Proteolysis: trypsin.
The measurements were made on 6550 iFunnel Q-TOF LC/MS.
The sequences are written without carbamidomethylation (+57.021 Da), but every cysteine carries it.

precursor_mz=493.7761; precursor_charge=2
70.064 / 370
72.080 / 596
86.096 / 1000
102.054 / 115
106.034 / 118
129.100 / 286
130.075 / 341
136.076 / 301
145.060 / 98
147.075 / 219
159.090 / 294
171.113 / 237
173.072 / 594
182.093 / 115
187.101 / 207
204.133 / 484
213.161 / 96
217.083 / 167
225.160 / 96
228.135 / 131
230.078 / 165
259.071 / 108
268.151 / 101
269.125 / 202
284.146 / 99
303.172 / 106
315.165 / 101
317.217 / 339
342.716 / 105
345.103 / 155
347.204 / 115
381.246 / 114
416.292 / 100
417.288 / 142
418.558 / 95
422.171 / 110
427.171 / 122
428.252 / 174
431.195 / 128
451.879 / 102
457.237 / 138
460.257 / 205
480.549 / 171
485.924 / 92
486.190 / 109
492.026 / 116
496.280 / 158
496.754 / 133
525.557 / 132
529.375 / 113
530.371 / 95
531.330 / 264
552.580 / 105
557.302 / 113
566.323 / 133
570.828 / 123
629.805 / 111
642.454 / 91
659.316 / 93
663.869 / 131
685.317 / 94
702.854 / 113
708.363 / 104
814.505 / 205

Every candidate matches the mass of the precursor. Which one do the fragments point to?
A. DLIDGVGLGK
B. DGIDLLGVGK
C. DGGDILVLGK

C (DGGDILVLGK).

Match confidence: 99%
Matched peaks: [(204.133, "y2"), (317.217, "y3"), (416.292, "y4"), (529.375, "y5"), (642.454, "y6"), (814.505, "y8"), (230.078, "b3"), (345.103, "b4"), (145.060, "a2"), (72.080, "imm(V)"), (86.096, "imm(L/I)")]